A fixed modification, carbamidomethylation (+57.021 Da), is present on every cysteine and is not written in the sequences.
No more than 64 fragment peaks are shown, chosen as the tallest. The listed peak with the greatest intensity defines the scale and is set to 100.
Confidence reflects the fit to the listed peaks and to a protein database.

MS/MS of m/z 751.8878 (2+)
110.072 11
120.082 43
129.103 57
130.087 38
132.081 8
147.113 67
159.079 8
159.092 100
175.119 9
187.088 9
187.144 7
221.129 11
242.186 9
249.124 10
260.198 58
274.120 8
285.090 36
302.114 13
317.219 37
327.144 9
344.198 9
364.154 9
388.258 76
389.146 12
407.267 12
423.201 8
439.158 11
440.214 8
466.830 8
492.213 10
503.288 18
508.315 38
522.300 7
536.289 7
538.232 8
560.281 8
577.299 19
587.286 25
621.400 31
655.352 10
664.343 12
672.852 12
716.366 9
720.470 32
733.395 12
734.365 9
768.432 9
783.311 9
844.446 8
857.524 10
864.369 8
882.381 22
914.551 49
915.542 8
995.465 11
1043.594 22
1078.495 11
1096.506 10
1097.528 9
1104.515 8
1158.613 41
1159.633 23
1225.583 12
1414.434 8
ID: ASWDEGHVLTFLK
ID confidence: 0.99
Modifications: none
Calculated mass: 1501.7565 Da
Share of listed intensity explained: 67%
Source protein: Sulfhydryl oxidase 2 (QSOX2, Q6ZRP7)
Protein positions: 547-559
Protein's organism: Homo sapiens
Precursor neutral mass: 1501.761 Da
Residues the ladder does not order: none
Assignments:
imm. H: 110.072
imm. F: 120.082
y1-H2O: 129.103
y1-NH3: 130.087
y1: 147.113
b2: 159.079
imm. W: 159.092
internal TF-CO: 221.129
y2-H2O: 242.186
internal TF: 249.124
y2: 260.198
internal SW: 274.120
internal WD: 302.114
b3-H2O: 327.144
internal SWD: 389.146
y3: 407.267
internal EGHV: 423.201
internal DEGH: 439.158
y4: 508.315
y9++: 522.300
y5: 621.400
y11-NH3++: 664.343
y11++: 672.852
y12++: 716.366
y6: 720.470
b7: 783.311
y7: 857.524
b8-H2O: 864.369
b8: 882.381
y8: 914.551
b9: 995.465
y9: 1043.594
b10-H2O: 1078.495
b10: 1096.506
y10: 1158.613
b11-H2O: 1225.583

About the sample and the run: Taxonomy: Homo sapiens. Fragmented by HCD.